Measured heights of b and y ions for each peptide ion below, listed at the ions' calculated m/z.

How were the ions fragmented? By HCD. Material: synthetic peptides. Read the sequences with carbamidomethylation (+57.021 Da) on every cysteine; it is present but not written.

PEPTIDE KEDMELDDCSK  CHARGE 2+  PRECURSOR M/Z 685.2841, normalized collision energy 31
1241.466 (327) y10
1223.455 (38) b10
1136.423 (37) b9
1112.423 (387) y9
997.396 (199) y8
976.393 (61) b8
866.356 (219) y7
861.366 (92) b7
746.339 (122) b6
737.313 (204) y6
624.229 (310) y5
509.202 (227) y4
431.187 (47) b7++
394.175 (248) y3
373.172 (198) b3
369.160 (212) y6++
258.145 (242) b2
234.145 (408) y2
147.113 (1000) y1

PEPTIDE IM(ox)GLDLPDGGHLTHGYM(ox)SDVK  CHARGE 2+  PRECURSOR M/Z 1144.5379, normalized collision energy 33
1629.733 (717) y15
1417.653 (283) y13
1303.610 (96) y11
1235.609 (77) b12
1166.551 (142) y10
1122.525 (69) b11
1053.467 (368) y9
952.419 (323) y8
929.425 (66) y17++
871.912 (293) y16++
815.370 (941) y15++
815.360 (941) y7
758.339 (147) y6
709.330 (105) y13++
659.343 (107) b6
595.276 (163) y5
546.259 (864) b5
448.240 (225) y4
431.232 (196) b4
361.208 (107) y3
318.148 (1000) b3
261.127 (724) b2
246.181 (600) y2
147.113 (202) y1

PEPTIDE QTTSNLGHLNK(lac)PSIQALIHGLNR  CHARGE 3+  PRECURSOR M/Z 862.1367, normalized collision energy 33
1746.002 (27) y15
1632.918 (115) y14
1563.812 (48) b14
1518.875 (67) y13
1318.759 (1000) y12
1266.644 (170) b11
1228.672 (52) y22++
1221.706 (146) y11
1205.646 (38) b22++
1178.148 (190) y21++
1134.674 (158) y10
1127.624 (73) y20++
1084.108 (38) y19++
1066.528 (276) b10
1027.087 (35) y18++
1021.590 (834) y9
970.545 (186) y17++
952.485 (54) b9
942.034 (89) y16++
893.532 (774) y8
881.958 (49) b16++
839.401 (41) b8
822.494 (451) y7
759.941 (41) y13++
725.868 (29) b13++
709.410 (525) y6
659.883 (259) y12++
633.826 (53) b11++
611.357 (36) y11++
596.326 (862) y5
567.841 (65) y10++
511.299 (47) y9++
459.267 (509) y4
447.269 (73) y8++
411.751 (32) y7++
402.246 (54) y3
355.209 (54) y6++
298.667 (222) y5++
289.162 (34) y2
230.114 (158) b2
175.119 (307) y1

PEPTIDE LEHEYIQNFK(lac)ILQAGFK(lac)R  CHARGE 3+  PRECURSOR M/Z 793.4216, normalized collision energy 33
1487.753 (67) b11
1374.669 (194) b10
1204.705 (242) y9
1174.553 (494) b9
1027.484 (215) b8
1004.589 (705) y8
913.441 (240) b7
891.505 (1000) y7
785.383 (339) b6
778.421 (694) y6
687.838 (62) b10++
672.299 (318) b5
650.362 (727) y5
579.325 (727) y4
522.303 (109) y3
509.235 (157) b4
446.256 (29) y7++
380.193 (69) b3
375.235 (108) y2
175.119 (384) y1

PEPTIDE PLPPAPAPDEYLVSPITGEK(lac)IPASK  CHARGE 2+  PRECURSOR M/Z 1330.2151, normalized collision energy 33
1447.747 (111) b14
1398.784 (35) y13
1360.715 (41) b13
1299.715 (115) y12
1225.147 (389) y23++
1212.683 (88) y11
1002.547 (36) y9
902.491 (20) y16++
901.499 (26) y8
715.435 (30) y6
644.377 (44) b7
515.319 (72) y5
476.287 (58) b5
402.235 (1000) y4
308.197 (38) b3
305.182 (39) y3
234.145 (167) y2
211.144 (171) b2
147.113 (30) y1

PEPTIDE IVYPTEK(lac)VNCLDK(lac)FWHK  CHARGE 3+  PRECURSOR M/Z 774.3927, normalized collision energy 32
932.462 (78) y6
903.482 (22) b7
817.436 (73) y5
703.366 (96) b6
617.319 (687) y4
574.324 (22) b5
470.251 (199) y3
376.223 (235) b3
284.172 (215) y2
213.160 (1000) b2
147.113 (331) y1

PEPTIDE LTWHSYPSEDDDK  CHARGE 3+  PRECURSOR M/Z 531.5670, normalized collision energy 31
1192.475 (41) y10
1055.416 (335) y9
972.457 (45) b8
968.384 (149) y8
805.321 (1000) y7
740.305 (61) y12++
723.794 (16) b12++
708.268 (389) y6
689.781 (104) y11++
666.281 (49) b11++
625.309 (120) b5
621.236 (311) y5
596.741 (457) y10++
551.254 (30) b9++
538.277 (88) b4
492.194 (205) y4
486.732 (29) b8++
484.696 (67) y8++
403.164 (389) y7++
377.167 (178) y3
313.158 (328) b5++
269.642 (22) b4++
262.140 (824) y2
215.139 (973) b2
189.087 (203) y3++
147.113 (872) y1

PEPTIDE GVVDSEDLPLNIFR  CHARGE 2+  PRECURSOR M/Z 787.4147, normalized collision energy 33
1252.642 (81) b12
815.378 (98) b8
702.294 (367) b7
587.267 (49) b6
458.225 (140) b5
371.193 (745) b4
256.166 (243) b3
175.119 (1000) y1
157.097 (458) b2

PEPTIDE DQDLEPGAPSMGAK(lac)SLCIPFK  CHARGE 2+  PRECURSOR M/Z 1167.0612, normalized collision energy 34
826.358 (138) b8
472.204 (142) b4
391.234 (752) y3
359.120 (1000) b3
294.181 (247) y2
244.093 (420) b2
147.113 (424) y1